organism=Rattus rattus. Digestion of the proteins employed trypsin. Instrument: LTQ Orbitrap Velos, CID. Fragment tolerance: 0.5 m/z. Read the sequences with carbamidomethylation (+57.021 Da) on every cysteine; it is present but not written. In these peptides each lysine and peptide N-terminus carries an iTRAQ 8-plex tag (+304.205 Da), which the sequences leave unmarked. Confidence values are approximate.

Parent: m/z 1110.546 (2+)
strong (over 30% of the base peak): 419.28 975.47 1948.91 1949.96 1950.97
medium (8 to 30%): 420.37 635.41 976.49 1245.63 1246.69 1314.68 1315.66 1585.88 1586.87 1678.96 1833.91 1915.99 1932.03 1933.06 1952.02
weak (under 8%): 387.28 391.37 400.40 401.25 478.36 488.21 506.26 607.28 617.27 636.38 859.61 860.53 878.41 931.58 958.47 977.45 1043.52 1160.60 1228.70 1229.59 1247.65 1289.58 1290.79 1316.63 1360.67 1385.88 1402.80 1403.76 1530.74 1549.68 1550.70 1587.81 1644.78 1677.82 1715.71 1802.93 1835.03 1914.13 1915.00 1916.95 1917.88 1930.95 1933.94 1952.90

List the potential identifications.
* NSEPQDQGELFQGVDPR - 99%

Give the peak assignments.
387.28 is y3, 391.37 is a1, 419.28 is b1, 420.37 is b1 13C, 478.36 is a2, 488.21 is b2-H2O, 506.26 is b2, 607.28 is a3, 617.27 is b3-H2O, 635.41 is b3, 636.38 is b3 13C, 860.53 is b5, 931.58 is y8, 958.47 is b6-NH3, 975.47 is b6, 976.49 is b6 13C, 1043.52 is y9-NH3, 1160.60 is b8, 1228.70 is y11-NH3, 1245.63 is y11, 1246.69 is y11 13C, 1289.58 is b9, 1360.67 is y12, 1402.80 is b10, 1403.76 is b10 13C, 1549.68 is b11, 1585.88 is y14, 1586.87 is y14 13C, 1677.82 is b12, 1833.91 is b14, 1835.03 is b14 13C, 1930.95 is b15-H2O, 1932.03 is b15-NH3, 1933.06 is b15-NH3 13C, 1948.91 is b15, 1949.96 is b15 13C

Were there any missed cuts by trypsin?
None were missed.

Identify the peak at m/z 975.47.
m/z 975.47 is assigned as b6, that is, the first 6 residues (NSEPQD), charge 1+.